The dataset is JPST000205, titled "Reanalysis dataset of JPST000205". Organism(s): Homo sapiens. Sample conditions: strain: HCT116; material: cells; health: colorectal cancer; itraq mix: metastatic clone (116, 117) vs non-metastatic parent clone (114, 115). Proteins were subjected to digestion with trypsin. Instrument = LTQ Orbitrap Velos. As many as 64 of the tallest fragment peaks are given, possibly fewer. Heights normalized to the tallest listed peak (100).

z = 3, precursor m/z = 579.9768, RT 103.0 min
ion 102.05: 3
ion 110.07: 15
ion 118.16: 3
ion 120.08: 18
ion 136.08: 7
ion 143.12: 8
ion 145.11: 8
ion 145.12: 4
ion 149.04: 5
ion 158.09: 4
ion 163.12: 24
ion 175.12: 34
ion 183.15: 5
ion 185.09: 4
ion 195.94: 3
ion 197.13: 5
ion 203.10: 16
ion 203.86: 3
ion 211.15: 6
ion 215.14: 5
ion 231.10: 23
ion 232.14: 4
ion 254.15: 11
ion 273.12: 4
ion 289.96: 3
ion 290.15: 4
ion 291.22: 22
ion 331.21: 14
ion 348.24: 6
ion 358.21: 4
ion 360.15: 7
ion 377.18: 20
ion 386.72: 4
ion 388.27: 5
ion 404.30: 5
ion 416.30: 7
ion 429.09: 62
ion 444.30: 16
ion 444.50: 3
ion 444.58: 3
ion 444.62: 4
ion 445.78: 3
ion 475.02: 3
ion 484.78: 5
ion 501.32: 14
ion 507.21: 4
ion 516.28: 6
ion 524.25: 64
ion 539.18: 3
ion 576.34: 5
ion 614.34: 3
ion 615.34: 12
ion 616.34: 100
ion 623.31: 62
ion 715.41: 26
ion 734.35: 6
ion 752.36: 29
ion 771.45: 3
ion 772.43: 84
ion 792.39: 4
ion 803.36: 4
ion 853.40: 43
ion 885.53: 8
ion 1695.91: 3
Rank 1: (itraq4)-SVLGDVGITEVFSDR
How sure: confident
Competing matches: none found
Chemical formula: C73[13C]3H124N19[15N]O26 | Calculated monoisotopic mass: 1736.9067 Da | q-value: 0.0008
Peak assignments: E immonium at 102.05, F immonium at 120.08, y1-NH3 at 158.09, y1 at 175.12, internal IT-H2O at 197.13, internal TE-CO at 203.10, internal IT at 215.14, internal TE at 231.10, b1 at 232.14, y2-NH3 at 273.12, y2 at 290.15, b2 at 331.21, y3-NH3 at 360.15, y3 at 377.18, a3 at 416.30, b3 at 444.30, b4 at 501.32, y4 at 524.25, b5 at 616.34, y5 at 623.31, b6 at 715.41, y6-H2O at 734.35, y6 at 752.36, b7 at 772.43, y7 at 853.40